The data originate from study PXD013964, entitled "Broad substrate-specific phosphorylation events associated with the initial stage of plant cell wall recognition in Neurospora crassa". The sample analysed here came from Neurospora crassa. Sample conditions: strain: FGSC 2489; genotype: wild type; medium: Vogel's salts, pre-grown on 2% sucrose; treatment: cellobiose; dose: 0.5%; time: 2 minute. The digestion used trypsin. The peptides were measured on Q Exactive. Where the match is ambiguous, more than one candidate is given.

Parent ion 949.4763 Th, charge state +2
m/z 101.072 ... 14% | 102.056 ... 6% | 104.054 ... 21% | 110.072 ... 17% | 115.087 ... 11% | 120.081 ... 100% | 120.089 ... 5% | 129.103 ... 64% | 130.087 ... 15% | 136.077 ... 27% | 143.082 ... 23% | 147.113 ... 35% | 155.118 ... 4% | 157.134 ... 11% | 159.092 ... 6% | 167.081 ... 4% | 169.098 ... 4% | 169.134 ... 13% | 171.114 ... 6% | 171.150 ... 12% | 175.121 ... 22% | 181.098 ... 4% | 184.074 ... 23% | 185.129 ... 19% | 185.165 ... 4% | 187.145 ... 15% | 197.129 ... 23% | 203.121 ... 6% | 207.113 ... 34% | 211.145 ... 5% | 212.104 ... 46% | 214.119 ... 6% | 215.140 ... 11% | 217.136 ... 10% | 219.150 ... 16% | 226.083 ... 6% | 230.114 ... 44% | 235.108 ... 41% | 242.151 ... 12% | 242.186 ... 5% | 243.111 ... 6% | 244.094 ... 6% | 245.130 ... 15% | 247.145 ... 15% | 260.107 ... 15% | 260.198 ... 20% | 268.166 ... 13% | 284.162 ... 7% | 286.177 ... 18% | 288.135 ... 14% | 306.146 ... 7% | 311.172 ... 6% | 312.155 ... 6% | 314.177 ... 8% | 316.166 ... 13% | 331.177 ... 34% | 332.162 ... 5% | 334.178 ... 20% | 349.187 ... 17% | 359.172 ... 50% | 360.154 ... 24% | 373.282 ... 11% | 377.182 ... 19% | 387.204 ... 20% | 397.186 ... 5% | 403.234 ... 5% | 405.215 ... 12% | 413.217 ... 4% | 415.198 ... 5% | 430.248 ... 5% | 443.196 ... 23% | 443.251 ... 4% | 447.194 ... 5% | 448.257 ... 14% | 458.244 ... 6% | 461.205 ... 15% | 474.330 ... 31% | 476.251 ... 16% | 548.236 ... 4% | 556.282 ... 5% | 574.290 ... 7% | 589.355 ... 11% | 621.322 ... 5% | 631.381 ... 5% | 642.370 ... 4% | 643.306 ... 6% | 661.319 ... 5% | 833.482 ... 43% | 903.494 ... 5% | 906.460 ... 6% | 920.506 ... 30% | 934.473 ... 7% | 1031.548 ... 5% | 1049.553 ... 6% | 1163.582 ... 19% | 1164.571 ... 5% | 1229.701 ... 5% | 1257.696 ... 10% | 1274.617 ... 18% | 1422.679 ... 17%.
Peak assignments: 147.113 -> y1; 260.198 -> y2; 373.282 -> y3; 474.330 -> y4; 589.355 -> y5; 833.482 -> y7; 920.506 -> y8; 1049.553 -> y9; 143.082 -> b2; 230.114 -> b3; 377.182 -> b4; 476.251 -> b5; 129.103 -> y1-H2O; 130.087 -> y1-NH3; 242.186 -> y2-H2O; 903.494 -> y8-NH3; 1031.548 -> y9-H2O; 1274.617 -> y11-NH3; 212.104 -> b3-H2O; 359.172 -> b4-H2O; 458.244 -> b5-H2O; 115.087 -> a2; 349.187 -> a4; 448.257 -> a5; 187.145 -> int TL-CO; 197.129 -> int TL-H2O; 207.113 -> int SF-CO; 215.140 -> int TL; 217.136 -> int PF-CO; 219.150 -> int FV-CO; 226.083 -> int NE-H2O; 235.108 -> int SF; 243.111 -> int QN; 244.094 -> int NE; 245.130 -> int PF; 247.145 -> int FV; 260.107 -> int MQ; 288.135 -> int ASF-H2O; 306.146 -> int ASF; 316.166 -> int SFV-H2O; 332.162 -> int SPF; 334.178 -> int SFV; 360.154 -> int PFD; 405.215 -> int ASFV; 443.251 -> int DTLL; 461.205 -> int ESPF; 574.290 -> int PFDTL; 101.072 -> Q immonium; 102.056 -> E immonium; 104.054 -> M immonium; 120.081 -> F immonium
First choice: AASFVMQNESPFDTLLK
Confidence: firm, 99%
Mods: none
Matched intensity: 68%
Bond coverage: 12 of 16
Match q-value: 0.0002
Protein match: UDP-glucose:glycoprotein glucosyltransferase (NCU02349, Q7S407)
Taxon: Neurospora crassa
Order not fixed by the main ion series: M6-N8, P11-F12